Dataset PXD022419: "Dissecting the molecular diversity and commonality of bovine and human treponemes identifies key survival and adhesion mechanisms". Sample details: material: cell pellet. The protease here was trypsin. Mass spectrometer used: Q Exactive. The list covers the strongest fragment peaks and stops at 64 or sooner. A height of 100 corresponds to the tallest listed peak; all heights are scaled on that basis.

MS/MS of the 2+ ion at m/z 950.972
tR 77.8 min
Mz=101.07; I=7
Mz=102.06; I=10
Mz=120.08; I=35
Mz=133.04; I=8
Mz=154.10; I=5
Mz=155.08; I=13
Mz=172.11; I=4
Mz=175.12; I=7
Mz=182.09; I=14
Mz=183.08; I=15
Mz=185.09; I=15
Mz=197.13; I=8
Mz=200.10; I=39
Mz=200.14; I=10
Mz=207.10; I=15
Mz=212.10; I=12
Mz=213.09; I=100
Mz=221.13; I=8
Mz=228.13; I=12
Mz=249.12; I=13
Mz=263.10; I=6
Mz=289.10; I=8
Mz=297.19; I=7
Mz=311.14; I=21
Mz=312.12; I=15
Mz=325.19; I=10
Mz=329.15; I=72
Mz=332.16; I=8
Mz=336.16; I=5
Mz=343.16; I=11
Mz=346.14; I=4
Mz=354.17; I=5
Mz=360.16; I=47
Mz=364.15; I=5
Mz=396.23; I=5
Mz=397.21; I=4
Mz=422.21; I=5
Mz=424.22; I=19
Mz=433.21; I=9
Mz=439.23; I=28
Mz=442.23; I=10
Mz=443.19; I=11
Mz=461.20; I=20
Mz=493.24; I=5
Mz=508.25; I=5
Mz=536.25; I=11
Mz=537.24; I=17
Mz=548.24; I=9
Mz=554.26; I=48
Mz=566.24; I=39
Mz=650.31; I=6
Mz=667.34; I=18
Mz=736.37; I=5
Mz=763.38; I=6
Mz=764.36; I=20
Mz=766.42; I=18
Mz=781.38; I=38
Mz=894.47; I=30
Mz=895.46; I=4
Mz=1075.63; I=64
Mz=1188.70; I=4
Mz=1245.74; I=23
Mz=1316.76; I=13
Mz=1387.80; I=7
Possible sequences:
  QAEIPGGLNDLNLPDFTS | 90%
Elemental formula: C83H129N21O30 | Intensity explained: 50% | Cleavages seen: 6 of 17 | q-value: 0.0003 | Source protein: PilZ domain-containing protein (FUT82_13145, A0A0B7GVR4) | Order not fixed by the main ion series: Q1-A2, P5-L13, P14-D15, T17-S18
Peak labels:
207.10: y2
354.17: y3
566.24: y5
200.10: b2
329.15: b3
442.23: b4
336.16: y3-H2O
548.24: y5-H2O
182.09: b2-H2O
183.08: b2-NH3
311.14: b3-H2O
312.12: b3-NH3
424.22: b4-H2O
101.07: a1
172.11: a2
212.10: int. PGG
228.13: int. GGL
325.19: int. NLP
343.16: int. LND
346.14: int. DFT-H2O
360.16: int. PDF
364.15: int. DFT
397.21: int. EIPG
439.23: int. PGGLN
461.20: int. PDFT
554.26: int. PGGLND
102.06: immonium E
120.08: immonium F